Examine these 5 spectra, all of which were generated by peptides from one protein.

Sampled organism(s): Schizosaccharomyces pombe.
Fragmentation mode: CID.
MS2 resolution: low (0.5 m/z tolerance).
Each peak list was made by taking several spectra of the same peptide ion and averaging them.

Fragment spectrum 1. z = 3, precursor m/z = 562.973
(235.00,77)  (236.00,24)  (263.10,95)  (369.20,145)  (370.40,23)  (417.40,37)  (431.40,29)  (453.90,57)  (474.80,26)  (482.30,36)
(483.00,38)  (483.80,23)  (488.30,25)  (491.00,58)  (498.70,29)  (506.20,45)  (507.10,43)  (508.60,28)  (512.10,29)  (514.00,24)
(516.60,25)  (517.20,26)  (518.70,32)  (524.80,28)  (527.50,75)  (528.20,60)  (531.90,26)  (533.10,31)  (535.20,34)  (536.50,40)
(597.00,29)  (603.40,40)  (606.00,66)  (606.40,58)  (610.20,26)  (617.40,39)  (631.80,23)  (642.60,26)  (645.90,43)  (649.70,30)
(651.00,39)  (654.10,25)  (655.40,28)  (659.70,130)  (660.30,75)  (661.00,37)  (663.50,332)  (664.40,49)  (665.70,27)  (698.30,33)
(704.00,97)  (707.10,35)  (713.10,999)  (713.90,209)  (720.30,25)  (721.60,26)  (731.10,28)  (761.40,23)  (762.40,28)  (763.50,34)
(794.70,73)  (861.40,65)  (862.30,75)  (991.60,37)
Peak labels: y3 at 369.20, y4 at 482.30, y11 2+ at 663.50, y12 2+ at 713.10, b2 at 263.10, b11 2+ at 659.70, y12-H2O 2+ at 704.00, y3 M+1 at 370.40
Sequence: VYVDMVFLHTLPPR, 99%

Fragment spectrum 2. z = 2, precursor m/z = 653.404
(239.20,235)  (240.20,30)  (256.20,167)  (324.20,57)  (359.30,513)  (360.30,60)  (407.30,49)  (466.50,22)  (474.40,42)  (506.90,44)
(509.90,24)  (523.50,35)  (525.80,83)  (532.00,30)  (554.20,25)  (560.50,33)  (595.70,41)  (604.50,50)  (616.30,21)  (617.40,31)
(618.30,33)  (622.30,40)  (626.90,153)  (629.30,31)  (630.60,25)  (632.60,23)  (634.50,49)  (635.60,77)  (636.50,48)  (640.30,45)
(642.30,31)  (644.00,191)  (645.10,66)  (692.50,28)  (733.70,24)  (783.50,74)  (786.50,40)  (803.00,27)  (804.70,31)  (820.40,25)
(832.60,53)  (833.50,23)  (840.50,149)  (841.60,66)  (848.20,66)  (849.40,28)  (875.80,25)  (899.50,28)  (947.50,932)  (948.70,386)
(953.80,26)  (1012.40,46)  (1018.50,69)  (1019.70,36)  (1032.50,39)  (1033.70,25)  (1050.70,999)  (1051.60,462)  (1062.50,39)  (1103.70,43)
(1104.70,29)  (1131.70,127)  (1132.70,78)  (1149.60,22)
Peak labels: y3 at 359.30, y7 at 783.50, y8 at 840.50, y10 at 1050.70, y10 2+ at 525.80, b2 at 256.20, b5 at 523.50, b8 at 832.60, b9 at 947.50, b11 at 1131.70, b2-NH3 at 239.20, a11 at 1103.70, y3 M+1 at 360.30, b8 M+1 at 833.50, y8 M+1 at 841.60, y10 M+1 at 1051.60, b11 M+1 at 1132.70
Sequence: VRPIGPLVDALR, 99%

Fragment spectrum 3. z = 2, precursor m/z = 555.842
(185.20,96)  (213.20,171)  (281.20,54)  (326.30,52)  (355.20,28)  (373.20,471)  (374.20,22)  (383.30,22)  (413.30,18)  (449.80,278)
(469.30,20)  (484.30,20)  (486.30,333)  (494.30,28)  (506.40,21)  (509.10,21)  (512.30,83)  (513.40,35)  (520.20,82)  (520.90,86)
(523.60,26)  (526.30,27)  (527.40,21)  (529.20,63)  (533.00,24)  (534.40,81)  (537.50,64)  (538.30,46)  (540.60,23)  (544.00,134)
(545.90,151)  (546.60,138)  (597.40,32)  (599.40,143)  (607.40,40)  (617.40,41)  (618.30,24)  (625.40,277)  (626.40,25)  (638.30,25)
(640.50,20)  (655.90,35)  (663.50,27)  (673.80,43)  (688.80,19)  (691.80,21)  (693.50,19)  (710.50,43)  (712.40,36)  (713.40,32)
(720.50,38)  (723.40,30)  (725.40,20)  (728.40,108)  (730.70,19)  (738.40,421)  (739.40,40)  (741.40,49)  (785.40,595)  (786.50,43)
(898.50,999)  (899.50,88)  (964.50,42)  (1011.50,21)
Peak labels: y3 at 373.20, y4 at 486.30, y5 at 599.40, y6 at 728.40, y7 at 785.40, y8 at 898.50, y8 2+ at 449.80, y9 2+ at 506.40, b2 at 213.20, b3 at 326.30, b4 at 383.30, b5 at 512.30, b6 at 625.40, b7 at 738.40, b9 at 964.50, y4-NH3 at 469.30, b5-H2O at 494.30, b6-H2O at 607.40, b7-H2O at 720.50, a2 at 185.20, a5 at 484.30, a6 at 597.40, prec-H2O 2+ at 546.60, y3 M+1 at 374.20, b5 M+1 at 513.40, b6 M+1 at 626.40, b7 M+1 at 739.40, y7 M+1 at 786.50, y8 M+1 at 899.50
Sequence: VLIGEILPEK, 99%

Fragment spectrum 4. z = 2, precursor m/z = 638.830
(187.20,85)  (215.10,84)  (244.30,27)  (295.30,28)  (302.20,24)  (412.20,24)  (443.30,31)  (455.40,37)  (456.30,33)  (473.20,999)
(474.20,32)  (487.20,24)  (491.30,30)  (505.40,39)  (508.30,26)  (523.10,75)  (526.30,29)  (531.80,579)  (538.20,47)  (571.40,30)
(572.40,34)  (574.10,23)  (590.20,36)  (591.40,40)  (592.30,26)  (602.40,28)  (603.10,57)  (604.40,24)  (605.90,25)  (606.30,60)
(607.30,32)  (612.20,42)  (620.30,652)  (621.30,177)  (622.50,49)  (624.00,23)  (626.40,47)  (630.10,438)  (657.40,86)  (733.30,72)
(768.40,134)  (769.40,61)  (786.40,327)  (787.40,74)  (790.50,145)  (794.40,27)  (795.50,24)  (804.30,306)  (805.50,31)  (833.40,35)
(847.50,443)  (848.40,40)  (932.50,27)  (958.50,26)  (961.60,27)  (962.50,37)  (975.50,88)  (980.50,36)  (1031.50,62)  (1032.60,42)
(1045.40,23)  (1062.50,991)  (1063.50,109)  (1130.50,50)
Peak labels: y4 at 473.20, y5 at 620.30, y6 at 733.30, y7 at 790.50, y8 at 847.50, y9 at 975.50, y10 at 1062.50, y10 2+ at 531.80, b2 at 215.10, b3 at 302.20, b5 at 487.20, b7 at 657.40, b8 at 804.30, b11 at 1130.50, y9-NH3 at 958.50, y10-NH3 at 1045.40, b4-H2O at 412.20, b6-H2O at 526.30, b8-H2O at 786.40, a2 at 187.20, prec-H2O 2+ at 630.10, y4 M+1 at 474.20, y5 M+1 at 621.30, y8 M+1 at 848.40, y10 M+1 at 1063.50
Sequence: TISQGGLFPNDK, 99%

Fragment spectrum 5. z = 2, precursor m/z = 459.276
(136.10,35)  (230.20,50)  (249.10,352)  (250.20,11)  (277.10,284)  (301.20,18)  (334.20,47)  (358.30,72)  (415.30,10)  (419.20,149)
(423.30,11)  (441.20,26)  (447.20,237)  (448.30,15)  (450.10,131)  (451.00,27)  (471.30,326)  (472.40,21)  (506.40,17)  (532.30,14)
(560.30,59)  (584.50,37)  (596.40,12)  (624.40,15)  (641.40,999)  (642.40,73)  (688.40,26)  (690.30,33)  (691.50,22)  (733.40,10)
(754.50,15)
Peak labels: y2 at 230.20, y3 at 358.30, y4 at 471.30, y5 at 584.50, y6 at 641.40, b2 at 277.10, b3 at 334.20, b4 at 447.20, b5 at 560.30, b6 at 688.40, a2 at 249.10, a4 at 419.20, prec-H2O 2+ at 450.10, b4 M+1 at 448.30, y4 M+1 at 472.40, y6 M+1 at 642.40
Sequence: YLGILKPN, 99%

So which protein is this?
Pentafunctional AROM polypeptide (aro1, Q9P7R0).